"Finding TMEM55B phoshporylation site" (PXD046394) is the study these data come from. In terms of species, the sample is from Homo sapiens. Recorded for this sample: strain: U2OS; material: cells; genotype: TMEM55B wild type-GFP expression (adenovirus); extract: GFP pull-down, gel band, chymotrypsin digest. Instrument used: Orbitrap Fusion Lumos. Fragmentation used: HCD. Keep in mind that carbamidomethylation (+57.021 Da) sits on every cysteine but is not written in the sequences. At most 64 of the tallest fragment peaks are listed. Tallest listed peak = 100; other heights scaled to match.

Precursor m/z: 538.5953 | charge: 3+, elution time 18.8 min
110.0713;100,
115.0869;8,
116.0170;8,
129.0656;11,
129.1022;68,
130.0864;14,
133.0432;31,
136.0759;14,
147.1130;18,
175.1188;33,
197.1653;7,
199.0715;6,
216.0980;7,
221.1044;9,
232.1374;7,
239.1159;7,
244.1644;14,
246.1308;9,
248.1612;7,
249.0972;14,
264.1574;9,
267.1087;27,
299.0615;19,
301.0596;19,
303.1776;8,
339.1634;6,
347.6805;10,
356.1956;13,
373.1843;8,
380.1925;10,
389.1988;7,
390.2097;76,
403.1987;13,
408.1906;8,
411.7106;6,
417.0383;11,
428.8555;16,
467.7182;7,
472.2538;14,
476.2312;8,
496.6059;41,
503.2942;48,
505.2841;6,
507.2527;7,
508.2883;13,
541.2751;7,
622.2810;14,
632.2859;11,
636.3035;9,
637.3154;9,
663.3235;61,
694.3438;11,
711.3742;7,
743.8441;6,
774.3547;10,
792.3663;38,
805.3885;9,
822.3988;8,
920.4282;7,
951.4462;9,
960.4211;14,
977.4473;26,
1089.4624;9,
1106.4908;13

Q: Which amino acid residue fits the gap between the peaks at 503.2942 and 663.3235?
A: The step is 160.0293; cysteine (C) with carbamidomethylation has residue mass 160.0306 and matches it.

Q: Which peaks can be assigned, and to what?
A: 110.0713 imm(H) | 133.0432 imm(C(cam)) | 175.1188 y1 | 216.0980 internal SQ | 239.1159 internal EH-CO | 246.1308 b4-NH3++ | 249.0972 internal EH-H2O | 267.1087 internal EH | 303.1776 y2 | 339.1634 b6-NH3++ | 347.6805 b6++ | 373.1843 y3-NH3 | 380.1925 internal IEH | 390.2097 y3 | 403.1987 b7-NH3++ | 411.7106 b7++ | 467.7182 b8-NH3++ | 476.2312 b8++ | 503.2942 y4 | 508.2883 b4 | 622.2810 y10++ | 663.3235 y5 | 774.3547 y6-H2O | 792.3663 y6 | 805.3885 b7-NH3 | 920.4282 y7 | 951.4462 b8 | 960.4211 y8-NH3 | 977.4473 y8 | 1089.4624 y9-NH3 | 1106.4908 y9

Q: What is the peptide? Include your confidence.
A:
#1 KIEHEGQECLSQR	99%

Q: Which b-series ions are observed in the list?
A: b4, b6, b7 and b8.

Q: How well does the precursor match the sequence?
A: Theory gives m/z 538.5949; the error is then +0.8 ppm.

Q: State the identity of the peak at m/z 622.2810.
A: m/z 622.2810 is identified as y10++, representing the last 10 residues (HEGQECLSQR), charge 2+.